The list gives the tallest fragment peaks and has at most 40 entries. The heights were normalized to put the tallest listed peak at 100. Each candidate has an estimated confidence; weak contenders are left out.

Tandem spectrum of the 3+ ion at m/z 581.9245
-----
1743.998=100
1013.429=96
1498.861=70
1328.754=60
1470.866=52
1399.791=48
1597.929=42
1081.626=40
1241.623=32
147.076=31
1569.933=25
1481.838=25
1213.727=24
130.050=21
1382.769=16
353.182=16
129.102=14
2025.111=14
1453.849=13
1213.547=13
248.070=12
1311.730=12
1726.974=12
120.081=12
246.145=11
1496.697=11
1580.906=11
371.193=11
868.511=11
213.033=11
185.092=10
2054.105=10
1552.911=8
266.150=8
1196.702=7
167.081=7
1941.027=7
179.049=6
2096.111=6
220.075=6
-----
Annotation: 1013.43 y8; 1213.55 y10; 1496.70 y13; 248.07 b2; 130.05 y1-18; 220.08 a2
Best hit: SC[Carbamidomethyl]PSVSIPSSDEH[Carbamidomethyl]RE, probability 30%
Measured neutral mass: 1742.752 Da

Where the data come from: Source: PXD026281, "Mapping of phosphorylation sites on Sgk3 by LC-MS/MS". Origin (species): Homo sapiens. Affinity- and ion-exchange-purified Sgk3 was reduced, alkylated with iodoacetamide, digested with GluC in urea/ammonium bicarbonate, and desalted on C18 stagetips. Nano-LC on a C18 column with a 60 min gradient, then data-dependent HCD on a Q Exactive HF or HF-X. Sample details: strain: HEK 293T cells (expression host); material: purified recombinant Sgk3 protein; extract: GluC digest. Digest: Glu-C. Where isotope peaks gave a fragment's charge, it was converted to its singly charged m/z.